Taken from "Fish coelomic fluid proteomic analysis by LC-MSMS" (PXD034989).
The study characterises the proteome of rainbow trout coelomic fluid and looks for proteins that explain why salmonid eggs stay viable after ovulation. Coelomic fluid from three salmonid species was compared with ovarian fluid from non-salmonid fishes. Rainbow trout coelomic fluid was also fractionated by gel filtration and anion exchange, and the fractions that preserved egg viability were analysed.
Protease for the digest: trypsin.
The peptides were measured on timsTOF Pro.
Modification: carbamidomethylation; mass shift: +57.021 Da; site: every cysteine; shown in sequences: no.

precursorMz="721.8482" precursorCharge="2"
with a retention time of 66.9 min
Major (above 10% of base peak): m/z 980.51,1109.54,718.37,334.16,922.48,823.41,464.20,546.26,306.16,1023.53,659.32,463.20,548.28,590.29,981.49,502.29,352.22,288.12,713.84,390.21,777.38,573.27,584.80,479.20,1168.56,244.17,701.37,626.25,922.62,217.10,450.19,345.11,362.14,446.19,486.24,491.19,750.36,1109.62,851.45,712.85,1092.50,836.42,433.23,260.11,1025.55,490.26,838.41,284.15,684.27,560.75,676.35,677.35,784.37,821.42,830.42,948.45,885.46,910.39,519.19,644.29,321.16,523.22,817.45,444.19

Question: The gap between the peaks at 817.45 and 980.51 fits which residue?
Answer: The spacing of 163.06 matches tyrosine (Y), whose residue mass is 163.06.

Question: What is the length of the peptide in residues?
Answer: 11 residues in total.

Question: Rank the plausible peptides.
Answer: FWEYVSELNQK (high, 99%)

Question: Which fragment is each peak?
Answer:
m/z 502.29: y4
m/z 718.37: y6
m/z 817.45: y7
m/z 980.51: y8
m/z 1109.54: y9
m/z 334.16: b2
m/z 463.20: b3
m/z 626.25: b4
m/z 1092.50: y9-NH3
m/z 546.26: y9-H2O 2+
m/z 306.16: a2
m/z 712.85: precursor-H2O 2+

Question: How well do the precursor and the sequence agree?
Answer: With a calculated m/z of 721.8512, the error comes to -4.1 ppm.

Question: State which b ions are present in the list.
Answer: b2, b3 and b4.

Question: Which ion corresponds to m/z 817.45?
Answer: The peak at m/z 817.45 is assigned to y7, which represents the last 7 residues (VSELNQK), charge 1+.